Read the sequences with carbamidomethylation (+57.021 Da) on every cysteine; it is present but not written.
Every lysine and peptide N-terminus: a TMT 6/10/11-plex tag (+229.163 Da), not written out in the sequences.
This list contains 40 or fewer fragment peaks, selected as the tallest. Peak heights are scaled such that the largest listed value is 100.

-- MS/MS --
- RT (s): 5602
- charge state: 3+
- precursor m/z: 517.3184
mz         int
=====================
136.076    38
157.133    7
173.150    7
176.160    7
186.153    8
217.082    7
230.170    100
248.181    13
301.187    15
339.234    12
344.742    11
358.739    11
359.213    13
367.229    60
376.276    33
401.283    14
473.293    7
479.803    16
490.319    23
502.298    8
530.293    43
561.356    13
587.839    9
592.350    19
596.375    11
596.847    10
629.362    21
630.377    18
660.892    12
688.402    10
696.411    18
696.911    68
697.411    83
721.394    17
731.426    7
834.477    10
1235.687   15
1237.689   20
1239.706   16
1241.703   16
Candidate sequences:
- EKLESEK, 65%
- EKIESEK, 35%
The sequence fits with Ile and with Leu.
Annotation, assuming the first: 230.17 is whole tag | 358.74 is b2++ | 359.21 is b1 | 376.28 is y1 | 479.80 is b4++ | 587.84 is b6++ | 592.35 is y3 | 596.38 is y6++ | 721.39 is y4 | 834.48 is y5

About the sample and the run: Species: Homo sapiens. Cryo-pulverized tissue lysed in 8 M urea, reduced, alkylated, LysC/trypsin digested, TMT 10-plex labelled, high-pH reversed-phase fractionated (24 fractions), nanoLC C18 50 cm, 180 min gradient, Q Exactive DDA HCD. Conditions of this sample: material: lung tissue; clinical group: never-smoker lung adenocarcinoma without EGFR or ALK alteration; extract: tryptic peptides, high-pH reversed-phase fraction, global proteome; fraction: 10. Digestion: trypsin. MS/MS on Q Exactive, fragmentation by HCD.